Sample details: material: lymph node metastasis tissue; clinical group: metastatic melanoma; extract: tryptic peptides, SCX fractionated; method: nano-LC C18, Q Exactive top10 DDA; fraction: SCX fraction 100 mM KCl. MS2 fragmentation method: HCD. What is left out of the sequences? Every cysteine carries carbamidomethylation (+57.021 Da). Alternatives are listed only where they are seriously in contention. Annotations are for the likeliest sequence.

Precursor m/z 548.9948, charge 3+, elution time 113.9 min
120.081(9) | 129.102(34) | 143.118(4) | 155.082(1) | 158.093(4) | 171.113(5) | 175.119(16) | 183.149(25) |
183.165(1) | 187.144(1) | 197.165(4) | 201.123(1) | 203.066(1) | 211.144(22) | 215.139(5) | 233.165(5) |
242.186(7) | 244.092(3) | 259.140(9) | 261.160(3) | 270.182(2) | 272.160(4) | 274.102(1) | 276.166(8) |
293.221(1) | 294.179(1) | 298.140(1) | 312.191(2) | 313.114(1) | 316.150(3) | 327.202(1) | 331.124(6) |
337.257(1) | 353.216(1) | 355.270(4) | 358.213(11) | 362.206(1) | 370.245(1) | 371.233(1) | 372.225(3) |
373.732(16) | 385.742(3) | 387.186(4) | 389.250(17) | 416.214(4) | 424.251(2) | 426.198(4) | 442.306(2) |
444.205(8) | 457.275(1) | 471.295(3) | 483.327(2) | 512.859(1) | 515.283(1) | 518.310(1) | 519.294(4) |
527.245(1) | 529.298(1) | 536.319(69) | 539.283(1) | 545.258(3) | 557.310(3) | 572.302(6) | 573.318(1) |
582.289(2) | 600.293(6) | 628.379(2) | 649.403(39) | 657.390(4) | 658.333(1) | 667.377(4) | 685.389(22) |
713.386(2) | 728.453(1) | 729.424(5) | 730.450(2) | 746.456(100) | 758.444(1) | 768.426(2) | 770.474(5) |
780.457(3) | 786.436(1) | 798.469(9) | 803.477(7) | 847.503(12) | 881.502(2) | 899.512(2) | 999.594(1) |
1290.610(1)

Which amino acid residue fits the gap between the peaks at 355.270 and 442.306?
The residue matching the gap of 87.036 is serine (S), residue mass 87.032.

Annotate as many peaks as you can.
175.119: y1 +R
276.166: y2 +T
389.250: y3 +L
536.319: y4 +F
649.403: y5 +L
746.456: y6 +P
373.732: y6++
847.503: y7 +T
424.251: y7++
242.186: b2 +LK
355.270: b3 +L
442.306: b4 +S
685.389: b7 +DAG
798.469: b8 +I
899.512: b9 +T
158.093: y1-NH3
259.140: y2-NH3
372.225: y3-NH3
518.310: y4-H2O
519.294: y4-NH3
729.424: y6-NH3
999.594: y9-H2O
337.257: b3-H2O
667.377: b7-H2O
780.457: b8-H2O
881.502: b9-H2O
657.390: a7
770.474: a8
143.118: GI-CO internal
171.113: GI internal
183.149: PL-CO internal
187.144: IT-CO internal
201.123: LS internal
203.066: SD internal
211.144: PL internal
215.139: IT internal
233.165: LF-CO internal
244.092: DAG internal
261.160: LF internal
272.160: GIT internal
274.102: SDA internal
294.179: ITP-H2O internal
298.140: LSD-H2O internal
312.191: ITP internal
316.150: LSD internal
331.124: SDAG internal
358.213: PLF internal
362.206: FLT internal
387.186: LSDA internal
471.295: PLFL internal
120.081: imm F

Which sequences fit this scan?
{"LKLSDAGITPLFLTR": 0.98}

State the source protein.
Collagen alpha-3(VI) chain (COL6A3, P12111), residues 2531 to 2545.

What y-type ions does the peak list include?
y1, y2, y3, y4, y5, y6 and y7.